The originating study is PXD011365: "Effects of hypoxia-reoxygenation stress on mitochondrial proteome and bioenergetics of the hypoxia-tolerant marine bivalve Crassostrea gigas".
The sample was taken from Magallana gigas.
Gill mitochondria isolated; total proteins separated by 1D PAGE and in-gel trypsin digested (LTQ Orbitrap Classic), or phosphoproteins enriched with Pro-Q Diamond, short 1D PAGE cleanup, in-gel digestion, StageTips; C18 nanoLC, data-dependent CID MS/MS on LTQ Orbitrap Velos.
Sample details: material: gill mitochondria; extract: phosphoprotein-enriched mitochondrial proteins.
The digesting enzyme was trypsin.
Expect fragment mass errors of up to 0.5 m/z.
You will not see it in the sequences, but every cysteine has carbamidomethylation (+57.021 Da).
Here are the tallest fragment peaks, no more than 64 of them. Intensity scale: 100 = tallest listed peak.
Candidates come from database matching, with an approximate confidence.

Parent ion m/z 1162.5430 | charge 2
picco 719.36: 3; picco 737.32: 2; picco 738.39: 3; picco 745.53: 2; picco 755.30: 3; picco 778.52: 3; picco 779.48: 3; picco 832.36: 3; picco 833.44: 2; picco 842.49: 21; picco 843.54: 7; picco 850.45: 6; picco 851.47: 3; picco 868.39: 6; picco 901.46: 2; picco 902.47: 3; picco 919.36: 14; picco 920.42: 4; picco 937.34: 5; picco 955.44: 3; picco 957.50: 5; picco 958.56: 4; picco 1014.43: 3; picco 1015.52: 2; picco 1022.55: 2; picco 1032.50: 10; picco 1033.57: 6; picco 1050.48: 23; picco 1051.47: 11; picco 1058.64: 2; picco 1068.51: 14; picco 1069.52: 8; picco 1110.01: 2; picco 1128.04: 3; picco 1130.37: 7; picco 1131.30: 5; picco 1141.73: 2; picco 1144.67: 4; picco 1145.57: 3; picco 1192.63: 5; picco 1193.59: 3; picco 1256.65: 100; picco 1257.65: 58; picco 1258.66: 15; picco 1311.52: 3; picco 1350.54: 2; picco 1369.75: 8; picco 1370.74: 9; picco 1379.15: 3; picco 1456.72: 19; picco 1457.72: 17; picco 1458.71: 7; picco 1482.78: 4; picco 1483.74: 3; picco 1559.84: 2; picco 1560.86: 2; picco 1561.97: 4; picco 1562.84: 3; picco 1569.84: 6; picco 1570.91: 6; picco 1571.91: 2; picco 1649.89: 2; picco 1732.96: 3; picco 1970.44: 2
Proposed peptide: SDGSASSYISLPTTDPFYLM(+15.99)R
Confidence in the match: strong, 90%
PTMs: oxidation on M20
Molecular formula: C102H154N24O36S
Error: +1.6 ppm
Intensity explained: 69%
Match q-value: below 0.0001
Neutral mass: 2323.071 Da
Order not fixed by the main ion series: S1-S7, P12-T13, F17-R21
Ions assigned: y_5 at 745.53, y_6 +P at 842.49, y_7 +D at 957.50, y_8 +T at 1058.64, y_10 +PT at 1256.65, y_11 +L at 1369.75, y_12 +S at 1456.72, y_13 +I at 1569.84, y_14 +Y at 1732.96, b_8 at 755.30, b_9 +I at 868.39, b_10 +S at 955.44, b_11 +L at 1068.51, b_15 at 1482.78, b_8-H2O at 737.32, b_9-H2O at 850.45, b_10-H2O at 937.34, b_11-H2O at 1050.48, y_6 iso1 at 843.54, b_9-H2O iso1 at 851.47, y_7 iso1 at 958.56, b_11-H2O iso1 at 1051.47, b_11 iso1 at 1069.52, y_10 iso1 at 1257.65, y_12 iso1 at 1457.72, b_15 iso1 at 1483.74, y_13 iso1 at 1570.91